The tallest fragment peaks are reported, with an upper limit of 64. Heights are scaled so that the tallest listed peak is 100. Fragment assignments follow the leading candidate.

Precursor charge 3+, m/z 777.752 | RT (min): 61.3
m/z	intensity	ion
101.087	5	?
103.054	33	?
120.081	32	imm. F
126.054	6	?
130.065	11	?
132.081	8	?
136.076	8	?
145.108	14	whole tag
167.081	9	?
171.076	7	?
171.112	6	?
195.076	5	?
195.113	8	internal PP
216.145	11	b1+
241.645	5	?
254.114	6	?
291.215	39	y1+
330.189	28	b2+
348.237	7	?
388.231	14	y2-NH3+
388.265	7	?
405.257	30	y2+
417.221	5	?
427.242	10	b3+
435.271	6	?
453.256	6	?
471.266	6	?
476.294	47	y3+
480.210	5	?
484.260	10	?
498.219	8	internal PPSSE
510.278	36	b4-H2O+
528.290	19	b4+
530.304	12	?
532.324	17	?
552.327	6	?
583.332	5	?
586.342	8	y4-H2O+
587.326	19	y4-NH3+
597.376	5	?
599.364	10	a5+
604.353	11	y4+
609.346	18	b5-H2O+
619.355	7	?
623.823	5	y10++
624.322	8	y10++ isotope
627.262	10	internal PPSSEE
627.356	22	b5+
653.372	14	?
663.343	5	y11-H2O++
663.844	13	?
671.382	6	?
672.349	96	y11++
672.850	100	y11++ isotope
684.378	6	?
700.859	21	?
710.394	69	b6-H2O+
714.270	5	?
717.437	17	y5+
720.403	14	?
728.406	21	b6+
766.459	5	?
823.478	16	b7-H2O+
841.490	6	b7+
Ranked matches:
1. (itraq4)-ANPTVTLFPPSSEELQANK(itraq4) | near certain, 99%
PTMs: an iTRAQ 4-plex tag on the N-terminus and an iTRAQ 4-plex tag on K19; Formula: C98[13C]6H167N25[15N]2O33; Explained intensity: 71%; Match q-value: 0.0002

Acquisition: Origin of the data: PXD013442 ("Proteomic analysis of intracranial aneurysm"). Organism: Homo sapiens. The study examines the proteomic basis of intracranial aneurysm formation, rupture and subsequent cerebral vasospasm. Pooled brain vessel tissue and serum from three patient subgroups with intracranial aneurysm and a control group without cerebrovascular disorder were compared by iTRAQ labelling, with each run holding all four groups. The sample: material: brain vessel tissue; groups in itraq mix: control and three intracranial aneurysm subgroups (pooled). The protein sample was treated with trypsin for digestion. Instrument: LTQ Orbitrap, HCD.